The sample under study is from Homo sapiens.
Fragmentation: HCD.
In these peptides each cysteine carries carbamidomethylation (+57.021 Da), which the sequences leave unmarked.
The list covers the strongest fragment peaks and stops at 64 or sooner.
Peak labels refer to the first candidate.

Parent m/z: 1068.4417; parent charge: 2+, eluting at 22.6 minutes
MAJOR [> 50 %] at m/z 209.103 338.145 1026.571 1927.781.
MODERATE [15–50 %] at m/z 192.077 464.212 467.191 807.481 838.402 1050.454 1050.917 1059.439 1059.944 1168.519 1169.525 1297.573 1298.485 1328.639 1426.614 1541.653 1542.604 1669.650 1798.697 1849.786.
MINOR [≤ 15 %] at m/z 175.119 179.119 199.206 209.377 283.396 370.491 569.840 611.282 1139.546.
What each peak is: 175.119 y1 | 464.212 y4 | 611.282 y5 | 838.402 y7 | 1168.519 y10 | 1297.573 y11 | 1426.614 y12 | 1541.653 y13 | 1927.781 y16 | 209.103 b2 | 338.145 b3 | 467.191 b4 | 1298.485 b11 | 1059.439 p-H2O^2+ | 1059.944 p-NH3^2+ | 1169.525 y10 M+1
Best candidate: AHEEQDEESQDNLFSSDR (prob. 99%)
Elemental formula: C85H126N26O39
Theoretical neutral mass: 2134.8675 Da
Explained intensity: 65%
Protein: Kinesin-like protein KIF14 (KIF14, Q15058)
Observed mass: 2134.869 Da
Order taken from the database: A1-H2, S9-D11, N12-L13, S15-D17